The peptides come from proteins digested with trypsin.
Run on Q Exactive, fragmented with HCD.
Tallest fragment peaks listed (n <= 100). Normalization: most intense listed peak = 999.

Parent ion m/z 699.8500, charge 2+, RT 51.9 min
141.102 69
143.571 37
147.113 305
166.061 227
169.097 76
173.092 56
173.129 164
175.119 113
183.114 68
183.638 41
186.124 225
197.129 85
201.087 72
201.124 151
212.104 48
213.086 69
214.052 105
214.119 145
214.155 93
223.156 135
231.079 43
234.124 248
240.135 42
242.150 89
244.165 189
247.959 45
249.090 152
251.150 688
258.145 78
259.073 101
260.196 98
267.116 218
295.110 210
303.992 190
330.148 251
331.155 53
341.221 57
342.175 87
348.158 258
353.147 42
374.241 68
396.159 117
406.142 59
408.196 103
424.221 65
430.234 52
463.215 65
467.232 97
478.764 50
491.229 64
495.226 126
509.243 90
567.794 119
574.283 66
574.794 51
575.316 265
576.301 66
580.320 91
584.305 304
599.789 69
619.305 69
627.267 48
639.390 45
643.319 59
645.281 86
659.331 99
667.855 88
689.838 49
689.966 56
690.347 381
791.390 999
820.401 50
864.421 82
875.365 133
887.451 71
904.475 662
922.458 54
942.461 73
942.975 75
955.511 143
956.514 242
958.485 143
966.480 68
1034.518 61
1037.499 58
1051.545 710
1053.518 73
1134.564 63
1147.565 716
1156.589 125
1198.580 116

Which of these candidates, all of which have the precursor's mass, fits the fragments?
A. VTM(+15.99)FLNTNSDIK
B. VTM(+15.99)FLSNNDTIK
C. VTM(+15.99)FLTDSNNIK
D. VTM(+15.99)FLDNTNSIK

Candidate C. Looking at matched b and y ions, we get 11 for A, 10 for B, 13 for C and 10 for D.

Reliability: high
Peak identities: 147.113: y1; 260.196: y2; 374.241: y3; 575.316: y5; 690.347: y6; 791.390: y7; 904.475: y8; 1051.545: y9; 1198.580: y10; 599.789: y10++; 201.124: b2; 348.158: b3; 495.226: b4; 887.451: y8-NH3; 1034.518: y9-NH3; 567.794: y10-CH4SO++; 183.114: b2-H2O; 330.148: b3-H2O; 173.129: a2; 467.232: a4; 667.855: prec-CH4SO++; 342.175: internal-NNI; 396.159: internal-TM(+15.99)F; 408.196: internal-M(+15.99)FL; 509.243: internal-TM(+15.99)FL